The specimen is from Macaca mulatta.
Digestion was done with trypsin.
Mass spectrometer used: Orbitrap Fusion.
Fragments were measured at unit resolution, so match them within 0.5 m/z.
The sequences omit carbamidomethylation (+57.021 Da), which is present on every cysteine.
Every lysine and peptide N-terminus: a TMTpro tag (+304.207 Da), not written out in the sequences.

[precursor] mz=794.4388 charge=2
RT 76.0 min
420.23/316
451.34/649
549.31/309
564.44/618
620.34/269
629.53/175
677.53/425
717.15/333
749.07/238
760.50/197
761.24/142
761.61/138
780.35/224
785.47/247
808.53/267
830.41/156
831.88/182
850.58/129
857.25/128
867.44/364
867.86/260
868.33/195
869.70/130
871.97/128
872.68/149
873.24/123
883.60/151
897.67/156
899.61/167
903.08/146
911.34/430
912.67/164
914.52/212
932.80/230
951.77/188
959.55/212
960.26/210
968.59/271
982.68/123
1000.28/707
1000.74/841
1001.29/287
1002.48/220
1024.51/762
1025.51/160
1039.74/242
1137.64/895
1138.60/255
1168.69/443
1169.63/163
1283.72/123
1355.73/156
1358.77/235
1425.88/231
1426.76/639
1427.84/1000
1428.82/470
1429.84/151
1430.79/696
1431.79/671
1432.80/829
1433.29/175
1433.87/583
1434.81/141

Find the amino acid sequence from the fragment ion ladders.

Since the precursor at m/z 794.4388 has charge 2+, its neutral mass is 1586.863 Da.

Beginning at water plus a proton (19.018), read the y ions from the C-terminus:
y1 451.34: +432.32 = K(+304.21)
y2 564.44: +113.10 = L/I
y3 677.53: +113.09 = L/I
y4 808.53: +131.00 = M
y5 968.59: +160.06 = C(+57.02)
y6 1039.74: +71.15 = A
y7 1168.69: +128.95 = E
Step from the last y ion to MH+: 419.18 = D with the terminal +304.21

Starting from a proton (1.007), the b series reads from the N-terminus:
b1 420.23: +419.22 = D with the terminal +304.21
b2 549.31: +129.08 = E
b3 620.34: +71.03 = A
b4 780.35: +160.01 = C(+57.02)
b5 911.34: +130.99 = M
b6 1024.51: +113.17 = L/I
b7 1137.64: +113.13 = L/I
The gap from the last b ion to the whole peptide (MH+, less water) is 432.22, which corresponds to K(+304.21)

The sequence assigned to this spectrum is DEACMLLK, and its computed mass is 1586.866 Da. The masses do not tell L from I, so that choice is not read from the ladders.

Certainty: 99%
Peak annotations: 1137.64 [b7]; 1024.51 [b6]; 451.34 [y1]; 564.44 [y2]; 1168.69 [y7]; 911.34 [b5]; 677.53 [y3]; 420.23 [b1]; 549.31 [b2]; 968.59 [y5]; 620.34 [b3]; 808.53 [y4]; 1138.60 [b7+i]; 785.47 [parent-H2O^2]; 1039.74 [y6]; 780.35 [b4]; 1169.63 [y7+i]; 1025.51 [b6+i]